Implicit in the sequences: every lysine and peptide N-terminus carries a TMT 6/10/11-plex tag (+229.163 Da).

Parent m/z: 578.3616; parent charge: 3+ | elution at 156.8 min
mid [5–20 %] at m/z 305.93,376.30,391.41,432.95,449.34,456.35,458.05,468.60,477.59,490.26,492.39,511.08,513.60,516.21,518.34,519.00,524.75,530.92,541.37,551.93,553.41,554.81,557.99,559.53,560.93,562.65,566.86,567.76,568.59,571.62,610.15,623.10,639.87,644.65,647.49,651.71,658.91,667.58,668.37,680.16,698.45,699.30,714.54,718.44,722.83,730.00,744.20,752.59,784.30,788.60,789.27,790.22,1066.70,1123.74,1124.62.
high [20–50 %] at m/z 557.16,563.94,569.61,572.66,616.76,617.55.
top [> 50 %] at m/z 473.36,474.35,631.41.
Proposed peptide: LLIEPTGLGHPK - 0.99
Mass error: -1.3 ppm
Explained intensity: 32%
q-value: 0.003
Neutral mass: 1732.063 Da
Order taken from the database: L1-L2, P5-G7
Interpreted peaks: y1 376.30, y2 473.36, y3(2+) 305.93, y4 667.58, y8(2+) 518.34, y10(2+) 639.87, b3 569.61, b4 698.45, b7(2+) 477.59, b8 1066.70, b9 1123.74, b9(2+) 562.65, b9-18(2+) 553.41, a3 541.37, prec-18(3+) 572.66, b9 isotope 1124.62

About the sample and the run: Proteins were subjected to digestion with trypsin. Measured on Orbitrap Fusion Lumos (CID). MS2 resolution: low (0.5 m/z tolerance).